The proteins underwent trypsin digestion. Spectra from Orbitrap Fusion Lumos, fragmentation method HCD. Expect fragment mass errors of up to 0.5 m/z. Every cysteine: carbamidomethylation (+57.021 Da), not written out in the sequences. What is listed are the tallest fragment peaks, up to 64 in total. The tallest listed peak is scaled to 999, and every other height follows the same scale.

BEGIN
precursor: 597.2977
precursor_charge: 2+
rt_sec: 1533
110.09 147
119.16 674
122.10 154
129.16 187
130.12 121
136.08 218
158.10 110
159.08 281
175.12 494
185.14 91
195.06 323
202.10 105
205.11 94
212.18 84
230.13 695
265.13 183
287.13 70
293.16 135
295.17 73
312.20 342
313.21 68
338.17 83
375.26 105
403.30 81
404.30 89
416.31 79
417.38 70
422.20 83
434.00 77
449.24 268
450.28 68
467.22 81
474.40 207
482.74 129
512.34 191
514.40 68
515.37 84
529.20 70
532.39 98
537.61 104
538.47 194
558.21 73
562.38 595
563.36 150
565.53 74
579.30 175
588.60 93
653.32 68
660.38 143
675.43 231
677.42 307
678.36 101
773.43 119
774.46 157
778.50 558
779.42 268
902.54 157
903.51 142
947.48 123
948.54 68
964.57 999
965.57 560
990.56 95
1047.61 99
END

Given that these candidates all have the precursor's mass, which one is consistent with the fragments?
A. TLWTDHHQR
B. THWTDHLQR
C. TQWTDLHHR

Answer: C

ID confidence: 99%
Peak assignments:
- 175.12: y1
- 312.20: y2
- 449.24: y3
- 562.38: y4
- 677.42: y5
- 778.50: y6
- 964.57: y7
- 482.74: y7++
- 230.13: b2
- 416.31: b3
- 158.10: y1-NH3
- 295.17: y2-NH3
- 660.38: y5-NH3
- 947.48: y7-NH3
- 212.18: b2-H2O
- 202.10: a2
- 588.60: precursor-H2O++
- 110.09: imm H
- 159.08: imm W
- 450.28: y3 iso1
- 563.36: y4 iso1
- 678.36: y5 iso1
- 779.42: y6 iso1
- 948.54: y7-NH3 iso1
- 965.57: y7 iso1